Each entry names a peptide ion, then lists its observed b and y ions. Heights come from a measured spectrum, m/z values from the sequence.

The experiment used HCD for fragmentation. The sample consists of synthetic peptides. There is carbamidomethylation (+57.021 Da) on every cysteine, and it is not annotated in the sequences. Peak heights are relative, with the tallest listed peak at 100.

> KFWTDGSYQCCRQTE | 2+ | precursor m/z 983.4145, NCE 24
276.171	24	b2+
462.250	38	b3+
563.298	19	b4+
678.325	100	b5+
845.833	59	y13++
853.329	40	y6+
859.364	49	b13++
909.888	62	b14++
919.367	68	y14++
981.388	32	y7+
1288.505	81	y10+
1403.531	21	y11+
1504.579	23	y12+

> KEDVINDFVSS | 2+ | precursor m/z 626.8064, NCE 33
106.050	19	y1+
193.082	100	y2+
258.145	5	b2+
292.150	4	y3+
293.166	2	b5++
350.187	2	b6++
373.172	7	b3+
407.701	11	b7++
439.219	2	y4+
472.240	17	b4+
481.235	1	b8++
554.246	1	y5+
574.285	4	b10++
585.324	23	b5+
668.289	1	y6+
699.367	8	b6+
814.394	62	b7+
961.463	45	b8+
1060.531	17	b9+
1147.563	1	b10+

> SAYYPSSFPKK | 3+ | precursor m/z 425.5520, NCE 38
147.113	100	y1+
159.076	18	b2+
275.208	17	y2+
322.140	16	b3+
372.261	70	y3+
395.727	10	y7++
519.329	9	y4+
606.361	9	y5+
693.393	27	y6+
790.446	27	y7+

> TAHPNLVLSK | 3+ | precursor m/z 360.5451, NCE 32
147.113	46	y1+
173.092	3	b2+
174.118	1	y3++
223.652	1	y4++
234.145	100	y2+
261.127	6	b5++
310.151	67	b3+
317.669	1	b6++
347.229	59	y3+
385.742	2	y7++
446.297	16	y4+
454.272	1	y8++
489.790	1	y9++
521.247	48	b5+
559.381	3	y5+
634.331	26	b6+
673.424	4	y6+
733.399	2	b7+
770.477	13	y7+

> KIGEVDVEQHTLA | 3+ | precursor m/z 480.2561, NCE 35
203.139	12	y2+
242.186	11	b2+
299.208	3	b3+
304.187	1	y3+
321.676	3	b6++
349.677	1	y6++
428.250	31	b4+
435.732	4	b8++
441.246	15	y4+
527.319	23	b5+
568.291	18	b10++
569.304	12	y5+
618.815	22	b11++
642.346	100	b6+
675.357	1	b12++
698.347	17	y6+
741.414	15	b7+
797.415	3	y7+
870.457	4	b8+
912.442	2	y8+
998.515	8	b9+

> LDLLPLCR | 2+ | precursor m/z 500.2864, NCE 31
175.119	6	y1+
229.118	17	b2+
273.147	7	y4++
329.689	2	y5++
335.150	1	y2+
342.202	40	b3+
448.234	2	y3+
455.286	3	b4+
545.286	100	y4+
658.370	17	y5+
771.455	13	y6+
886.482	9	y7+

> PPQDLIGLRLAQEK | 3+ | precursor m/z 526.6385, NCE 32
147.113	13	y1+
195.113	3	b2+
276.155	7	y2+
323.171	3	b3+
404.214	1	y3+
438.198	10	b4+
457.775	6	y8++
475.251	2	y4+
495.790	5	b9++
514.317	4	y9++
551.282	8	b5+
570.859	12	y10++
587.851	10	b11++
588.335	10	y5+
628.372	26	y11++
651.880	20	b12++
664.366	2	b6+
692.401	32	y12++
716.401	28	b13++
721.388	2	b7+
740.928	100	y13++
744.436	4	y6+
914.542	16	y8+
1027.626	8	y9+
1140.710	1	y10+
1255.737	7	y11+

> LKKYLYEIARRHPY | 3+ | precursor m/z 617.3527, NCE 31
182.081	3	y1+
242.186	9	b2+
279.134	6	y2+
370.281	1	b3+
416.193	2	y3+
456.762	4	y7++
521.283	1	y8++
533.345	1	b4+
572.294	1	y4+
602.815	7	y9++
659.357	16	y10++
740.888	54	y11++
804.936	100	y12++
868.983	8	y13++

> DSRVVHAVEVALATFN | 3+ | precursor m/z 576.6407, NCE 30
133.061	28	y1+
280.129	14	y2+
347.685	2	b6++
381.177	2	y3+
383.204	4	b7++
432.738	6	b8++
452.214	1	y4+
497.259	30	b9++
546.793	42	b10++
557.304	2	b5+
565.298	1	y5+
582.312	100	b11++
638.854	32	b12++
674.373	16	b13++
694.363	3	b6+
724.896	4	b14++
765.400	2	b7+
864.469	3	b8+
993.511	2	b9+
1092.580	2	b10+
1163.617	2	b11+
1276.701	1	b12+
1347.738	1	b13+

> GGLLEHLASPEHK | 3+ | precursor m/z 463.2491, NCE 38
115.050	24	b2+
147.113	27	y1+
228.134	30	b3+
255.637	7	y4++
284.172	100	y2+
299.153	3	y5++
341.218	2	b4+
391.214	6	y7++
413.214	9	y3+
459.743	77	y8++
510.267	76	y4+
524.265	14	y9++
580.807	25	y10++
597.299	44	y5+
607.320	12	b6+
637.349	4	y11++
668.336	83	y6+
720.404	3	b7+
781.420	64	y7+
918.479	12	y8+
1047.522	4	y9+

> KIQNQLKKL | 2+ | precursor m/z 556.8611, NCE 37
242.186	32	b2+
260.197	100	y2+
388.292	30	y3+
612.346	21	b5+
725.430	40	b6+
743.477	18	y6+
853.525	52	b7+
871.536	35	y7+
984.620	25	y8+

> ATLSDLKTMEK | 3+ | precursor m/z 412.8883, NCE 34
147.113	100	y1+
173.092	28	b2+
276.155	15	y2+
318.673	3	y5++
375.215	21	y6++
407.196	16	y3+
415.735	6	b8++
432.728	9	y7++
476.244	42	y8++
508.244	70	y4+
532.786	16	y9++
583.310	4	y10++
601.319	11	b6+
636.339	42	y5+
749.423	31	y6+
864.450	26	y7+
951.482	58	y8+

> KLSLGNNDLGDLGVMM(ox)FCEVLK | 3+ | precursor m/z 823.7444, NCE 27
147.113	26	y1+
242.186	6	b2+
260.197	23	y2+
329.218	2	b3+
359.265	10	y3+
421.722	9	b8++
442.302	5	b4+
471.725	9	y7++
478.264	4	b9++
488.308	9	y4+
499.324	3	b5+
537.245	50	y8++
564.288	25	b11++
586.779	10	y9++
613.367	2	b6+
615.290	8	y10++
620.830	8	b12++
648.339	26	y5+
649.341	37	b13++
671.832	8	y11++
698.875	15	b14++
727.410	5	b7+
764.395	3	b15++
795.407	52	y6+
837.913	3	b16++
842.437	23	b8+
942.442	58	y7+
955.521	15	b9+
1012.542	7	b10+
1073.483	100	y8+
1127.569	59	b11+
1172.551	12	y9+
1229.573	47	y10+
1240.653	18	b12+
1297.675	41	b13+
1342.657	3	y11+
1396.743	23	b14+
1514.705	4	y13+
1527.784	4	b15+

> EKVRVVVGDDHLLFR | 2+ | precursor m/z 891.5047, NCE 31
175.119	43	y1+
322.187	11	y2+
357.213	7	b3+
513.314	15	b4+
548.355	6	y4+
617.831	29	b11++
674.373	21	b12++
685.414	100	y5+
800.441	36	y6+
826.983	29	y14++